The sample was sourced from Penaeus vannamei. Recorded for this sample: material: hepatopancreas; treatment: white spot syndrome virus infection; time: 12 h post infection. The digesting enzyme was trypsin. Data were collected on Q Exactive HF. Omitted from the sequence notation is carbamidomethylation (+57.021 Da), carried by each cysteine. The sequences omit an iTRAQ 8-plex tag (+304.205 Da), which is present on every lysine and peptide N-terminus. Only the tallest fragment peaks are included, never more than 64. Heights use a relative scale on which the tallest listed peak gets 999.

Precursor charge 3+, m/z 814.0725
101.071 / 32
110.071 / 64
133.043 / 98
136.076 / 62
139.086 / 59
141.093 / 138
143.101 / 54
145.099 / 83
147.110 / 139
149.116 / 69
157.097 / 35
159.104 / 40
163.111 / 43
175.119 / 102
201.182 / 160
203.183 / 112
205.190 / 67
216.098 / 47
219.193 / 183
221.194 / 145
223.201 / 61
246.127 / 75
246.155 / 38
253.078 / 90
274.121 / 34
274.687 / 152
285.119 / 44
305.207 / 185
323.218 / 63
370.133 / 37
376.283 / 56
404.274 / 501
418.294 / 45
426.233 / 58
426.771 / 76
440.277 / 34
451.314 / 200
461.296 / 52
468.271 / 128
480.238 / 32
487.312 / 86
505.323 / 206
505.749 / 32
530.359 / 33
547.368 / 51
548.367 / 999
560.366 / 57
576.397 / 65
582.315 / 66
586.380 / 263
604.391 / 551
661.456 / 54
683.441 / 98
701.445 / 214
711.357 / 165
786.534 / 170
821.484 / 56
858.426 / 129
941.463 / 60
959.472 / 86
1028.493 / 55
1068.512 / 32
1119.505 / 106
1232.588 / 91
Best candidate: YNEFTCLN(+0.98)GSQCIPK (confidence 85%)
Monoisotopic mass: 2439.2024 Da; Explained intensity: 34%; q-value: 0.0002; From protein: Basement membrane-specific heparan sulfate proteoglycan core protein (C7M84_024880, A0A3R7MHL2); Position in protein: 173-187; Residues the ladder does not order: N8-Q11
Interpreted peaks: 101.071: Q immonium, 133.043: C(cam) immonium, 136.076: Y immonium, 274.687: y2^2+, 440.277: a1, 451.314: y1, 468.271: b1, 530.359: y2-H2O, 548.367: y2, 582.315: b2, 661.456: y3, 711.357: b3, 821.484: y4, 858.426: b4, 941.463: b5-H2O, 959.472: b5, 1119.505: b6, 1232.588: b7